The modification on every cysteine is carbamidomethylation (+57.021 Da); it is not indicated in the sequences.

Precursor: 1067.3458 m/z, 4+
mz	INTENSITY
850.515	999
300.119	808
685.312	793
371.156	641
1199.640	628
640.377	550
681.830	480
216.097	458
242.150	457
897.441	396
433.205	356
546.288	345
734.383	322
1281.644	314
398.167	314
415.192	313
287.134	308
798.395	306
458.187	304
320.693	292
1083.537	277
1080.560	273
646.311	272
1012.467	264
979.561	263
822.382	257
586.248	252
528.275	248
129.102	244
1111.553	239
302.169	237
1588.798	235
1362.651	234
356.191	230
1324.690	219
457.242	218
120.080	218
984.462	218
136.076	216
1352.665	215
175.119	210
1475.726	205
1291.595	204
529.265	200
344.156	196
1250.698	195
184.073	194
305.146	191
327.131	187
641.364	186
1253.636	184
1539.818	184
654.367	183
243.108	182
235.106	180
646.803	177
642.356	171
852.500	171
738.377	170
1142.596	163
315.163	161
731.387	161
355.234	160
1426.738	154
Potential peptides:
- (+42.01)-ADAASQVLLGSGLTILSQPLM(+15.99)YVKVLIQVGYEPLPPTIGR, probability 0.90
Modifications: acetylation on the N-terminus and oxidation on M21 | Formula: C195H321N47O57S | Precursor mass error: +3.6 ppm | Backbone bonds with an ion: 11 of 39 | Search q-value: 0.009 | Protein's organism: Mus musculus | Stretches of unproven order: A1-A3, L9-V29, G30-Y31, P33-L34, P35-G39
Interpreted peaks: Y immonium (136.076), y(1) (175.119), int ASQ (287.134), b(3) (300.119), y(6)²⁺ (320.693), int LIQ (355.234), b(4) (371.156), b(5) (458.187), b(6) (586.248), y(6) (640.377), b(7) (685.312), b(8) (798.395), y(8) (850.515), y(9) (979.561), y(11) (1199.640)

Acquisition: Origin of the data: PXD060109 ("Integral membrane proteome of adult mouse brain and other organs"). Sample: Mus musculus. Digestion was done with trypsin.